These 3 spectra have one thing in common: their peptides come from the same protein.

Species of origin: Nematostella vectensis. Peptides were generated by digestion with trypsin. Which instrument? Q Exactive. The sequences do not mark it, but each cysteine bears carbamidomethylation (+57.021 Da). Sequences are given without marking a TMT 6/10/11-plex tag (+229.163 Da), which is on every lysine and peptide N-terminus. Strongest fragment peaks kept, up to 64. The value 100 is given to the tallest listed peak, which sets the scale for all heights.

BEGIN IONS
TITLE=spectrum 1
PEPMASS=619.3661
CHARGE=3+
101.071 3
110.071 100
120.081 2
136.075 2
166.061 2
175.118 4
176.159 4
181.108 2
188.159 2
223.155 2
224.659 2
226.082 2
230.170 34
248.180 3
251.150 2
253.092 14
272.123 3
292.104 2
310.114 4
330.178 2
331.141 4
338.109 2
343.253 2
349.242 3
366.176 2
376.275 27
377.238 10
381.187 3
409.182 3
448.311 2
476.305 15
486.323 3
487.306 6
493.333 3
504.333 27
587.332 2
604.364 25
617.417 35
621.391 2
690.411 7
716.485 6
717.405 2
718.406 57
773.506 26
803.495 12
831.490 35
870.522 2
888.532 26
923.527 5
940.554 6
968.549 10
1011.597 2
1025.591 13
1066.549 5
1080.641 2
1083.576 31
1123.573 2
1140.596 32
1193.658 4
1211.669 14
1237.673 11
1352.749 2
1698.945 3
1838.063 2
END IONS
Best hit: FVQNLHDGVLQK, almost certain, 99%
Annotation: imm H at 110.071, b4+ at 718.406, b5+ at 831.490, y3+ at 617.417, intact tag at 230.170, b8+ at 1140.596, b7+ at 1083.576, y2+ at 504.333, y1+ at 376.275, y6+ at 888.532, y5+ at 773.506, b3+ at 604.364, b2+ at 476.305, int HD at 253.092, y7+ at 1025.591, a5+ at 803.495, b1+ at 377.238, b6+ at 968.549, a4+ at 690.411, y2-NH3+ at 487.306, a6+ at 940.554, y4+ at 716.485, b7-NH3+ at 1066.549, int HDG at 310.114, int HDGV at 409.182, imm Q at 101.071, y2-H2O+ at 486.323, a1+ at 349.242, int DGV at 272.123, b8-NH3+ at 1123.573, b3-NH3+ at 587.332, imm F at 120.081, int LH at 251.150, int LHD at 366.176, a2+ at 448.311, int LH-CO at 223.155, y6-H2O+ at 870.522, b10+ at 1352.749

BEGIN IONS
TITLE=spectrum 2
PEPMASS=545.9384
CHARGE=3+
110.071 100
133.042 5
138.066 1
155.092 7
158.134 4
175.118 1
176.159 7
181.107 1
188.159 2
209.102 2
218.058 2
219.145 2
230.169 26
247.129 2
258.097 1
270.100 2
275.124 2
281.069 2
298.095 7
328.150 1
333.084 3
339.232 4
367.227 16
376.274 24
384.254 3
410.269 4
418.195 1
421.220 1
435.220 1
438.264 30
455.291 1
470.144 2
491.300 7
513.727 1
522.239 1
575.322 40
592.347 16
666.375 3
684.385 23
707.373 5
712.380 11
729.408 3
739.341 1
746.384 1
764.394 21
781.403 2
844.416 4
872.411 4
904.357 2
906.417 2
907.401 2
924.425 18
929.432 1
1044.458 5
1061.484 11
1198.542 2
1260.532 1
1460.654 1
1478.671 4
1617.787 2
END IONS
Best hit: HAHHCGDTDK, almost certain, 99%
Annotation: imm H at 110.071, b3+ at 575.322, b2+ at 438.264, intact tag at 230.169, y1+ at 376.274, a4+ at 684.385, y5+ at 764.394, y6+ at 924.425, b1+ at 367.227, y3+ at 592.347, b4+ at 712.380, y7+ at 1061.484, int HC at 298.095, y2+ at 491.300, b7+ at 1044.458, y4+ at 707.373, imm C(cam) at 133.042, a5+ at 844.416, a1+ at 339.232, a2+ at 410.269, b5+ at 872.411, int CGD at 333.084, y6-H2O+ at 906.417, y8+ at 1198.542, int HH at 275.124, int HCGD at 470.144, int CG at 218.058, int HC-CO at 270.100, y6-NH3+ at 907.401, int HH-CO at 247.129, int AH at 209.102, b9+ at 1260.532, y7-H2O++ at 522.239, b6+ at 929.432, int AH-CO at 181.107, b7-H2O++ at 513.727, y5-H2O+ at 746.384

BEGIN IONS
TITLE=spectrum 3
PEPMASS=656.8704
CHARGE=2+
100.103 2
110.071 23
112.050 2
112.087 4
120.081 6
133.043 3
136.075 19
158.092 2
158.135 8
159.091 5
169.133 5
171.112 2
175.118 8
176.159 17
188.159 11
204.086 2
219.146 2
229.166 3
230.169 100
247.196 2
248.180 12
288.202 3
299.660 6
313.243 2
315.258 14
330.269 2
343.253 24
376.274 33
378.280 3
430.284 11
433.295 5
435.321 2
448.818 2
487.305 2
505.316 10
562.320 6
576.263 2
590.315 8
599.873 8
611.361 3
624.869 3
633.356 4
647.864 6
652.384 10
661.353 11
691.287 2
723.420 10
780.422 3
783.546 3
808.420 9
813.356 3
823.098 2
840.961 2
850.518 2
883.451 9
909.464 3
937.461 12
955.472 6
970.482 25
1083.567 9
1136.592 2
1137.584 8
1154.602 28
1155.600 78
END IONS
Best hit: LSCAFEK, almost certain, 99%
Annotation: intact tag at 230.169, y1+ at 376.274, y6+ at 970.482, b1+ at 343.253, a1+ at 315.258, b6+ at 937.461, b2+ at 430.284, b4+ at 661.353, y2+ at 505.316, y3+ at 652.384, y4+ at 723.420, b5+ at 808.420, y5+ at 883.451, b3+ at 590.315, a3+ at 562.320, imm F at 120.081, prec-H2O++ at 647.864, a4+ at 633.356, a6+ at 909.464, imm C(cam) at 133.043, a5+ at 780.422, y2-H2O+ at 487.305

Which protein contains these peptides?
Exocyst complex component 5 (NEMVEDRAFT_v1g246570, A7SPG2).

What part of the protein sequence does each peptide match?
LSCAFEK (41-47), HAHHCGDTDK (202-211), FVQNLHDGVLQK (276-287).

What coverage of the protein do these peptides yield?
Of the 565 residues in the protein, the peptides cover 29, or 5%.